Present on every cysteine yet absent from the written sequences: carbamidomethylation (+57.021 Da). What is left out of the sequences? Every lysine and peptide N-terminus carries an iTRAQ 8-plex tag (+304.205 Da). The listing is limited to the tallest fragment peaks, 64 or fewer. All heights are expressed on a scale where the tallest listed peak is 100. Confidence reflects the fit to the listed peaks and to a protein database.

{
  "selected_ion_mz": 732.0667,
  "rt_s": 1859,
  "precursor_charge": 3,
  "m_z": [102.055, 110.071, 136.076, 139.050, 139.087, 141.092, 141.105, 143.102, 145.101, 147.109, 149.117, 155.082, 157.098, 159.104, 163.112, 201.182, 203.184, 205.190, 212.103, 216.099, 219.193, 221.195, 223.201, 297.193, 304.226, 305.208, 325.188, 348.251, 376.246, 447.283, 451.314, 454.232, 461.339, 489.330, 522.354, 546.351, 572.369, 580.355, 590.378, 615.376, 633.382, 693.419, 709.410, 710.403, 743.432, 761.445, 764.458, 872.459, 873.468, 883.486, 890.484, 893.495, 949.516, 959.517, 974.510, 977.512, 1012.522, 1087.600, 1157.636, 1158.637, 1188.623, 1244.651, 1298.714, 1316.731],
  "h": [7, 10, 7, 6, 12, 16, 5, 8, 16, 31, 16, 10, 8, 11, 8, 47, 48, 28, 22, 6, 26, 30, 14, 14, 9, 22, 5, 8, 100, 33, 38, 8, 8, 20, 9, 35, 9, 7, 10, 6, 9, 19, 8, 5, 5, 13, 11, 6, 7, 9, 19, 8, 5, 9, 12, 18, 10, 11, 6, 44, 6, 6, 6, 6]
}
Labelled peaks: {"102.055": "immonium E", "212.103": "internal PGG", "325.188": "internal PGGL", "348.251": "a1", "376.246": "b1", "447.283": "b2", "451.314": "y1", "522.354": "y2", "546.351": "b3", "615.376": "b4-H2O", "633.382": "b4", "693.419": "y4", "743.432": "b5-H2O", "761.445": "b5", "764.458": "y5", "872.459": "b6-H2O", "873.468": "b6-NH3", "890.484": "b6", "893.495": "y6", "949.516": "a7", "959.517": "b7-H2O", "977.512": "b7", "1188.623": "b10"}
Best candidate: AAVSQESPGGLEAGNAK (prob. 0.99)
PTMs: only the fixed ones
Molecular formula: C79[13C]14H156N26[15N]2O32
Intensity explained: 40%
Bonds covered: 13 of 16

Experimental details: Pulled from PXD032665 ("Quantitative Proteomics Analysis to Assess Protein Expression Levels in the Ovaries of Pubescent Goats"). organism=Capra hircus. Sample conditions: strain: Anhui white goat; material: ovary; itraq mix: prepubertal and pubertal ovaries. Protease: trypsin. Instrument: Q Exactive HF.